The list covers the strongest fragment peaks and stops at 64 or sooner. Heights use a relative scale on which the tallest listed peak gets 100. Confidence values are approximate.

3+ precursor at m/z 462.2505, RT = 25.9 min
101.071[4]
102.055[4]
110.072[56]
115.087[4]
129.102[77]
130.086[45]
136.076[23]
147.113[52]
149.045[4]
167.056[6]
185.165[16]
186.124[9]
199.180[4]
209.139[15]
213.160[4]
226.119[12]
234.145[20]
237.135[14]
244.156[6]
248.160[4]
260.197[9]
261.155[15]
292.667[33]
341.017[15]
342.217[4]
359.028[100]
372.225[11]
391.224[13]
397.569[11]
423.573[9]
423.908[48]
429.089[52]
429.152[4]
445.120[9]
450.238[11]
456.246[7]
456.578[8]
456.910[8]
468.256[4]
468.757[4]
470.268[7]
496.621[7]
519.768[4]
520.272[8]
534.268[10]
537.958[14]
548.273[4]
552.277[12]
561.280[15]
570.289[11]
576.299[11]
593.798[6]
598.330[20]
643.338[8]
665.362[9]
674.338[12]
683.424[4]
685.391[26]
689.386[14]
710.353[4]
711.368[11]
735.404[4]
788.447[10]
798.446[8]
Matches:
  VVRDQISHCTVK: 99%
Modifications: none | Theoretical neutral mass: 1383.7293 Da | Explained intensity: 36% | Taxon: Mus musculus | Precursor neutral mass: 1383.730 Da | Order taken from the database: R3-D4, I6-S7, C9-T10
Peak identities: 147.113 [y1]; 450.238 [y4]; 593.798 [y10(2+)]; 643.338 [y11(2+)]; 470.268 [b4]; 598.330 [b5]; 798.446 [b7]; 468.256 [b8(2+)]; 570.289 [b10(2+)]; 129.102 [y1-H2O]; 130.086 [y1-NH3]; 561.280 [b10-H2O(2+)]; 456.246 [precursor-H2O(3+)]; 456.578 [precursor-NH3(3+)]; 429.152 [int(SHCT)]; 101.071 [immonium Q]; 110.072 [immonium H]; 456.910 [precursor-NH3(3+)+i]; 468.757 [b8(2+)+i]

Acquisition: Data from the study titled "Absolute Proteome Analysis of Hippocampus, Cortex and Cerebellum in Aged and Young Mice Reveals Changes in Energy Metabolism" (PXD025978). Taxonomy: Mus musculus. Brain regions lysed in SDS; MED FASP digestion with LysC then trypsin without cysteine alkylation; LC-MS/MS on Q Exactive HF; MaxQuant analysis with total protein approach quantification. Conditions of this sample: strain: C57BL/10J; extract: SDS lysate, MED FASP LysC and trypsin digest. Enzyme: trypsin. Mass spectrometer Q Exactive HF, fragmentation HCD.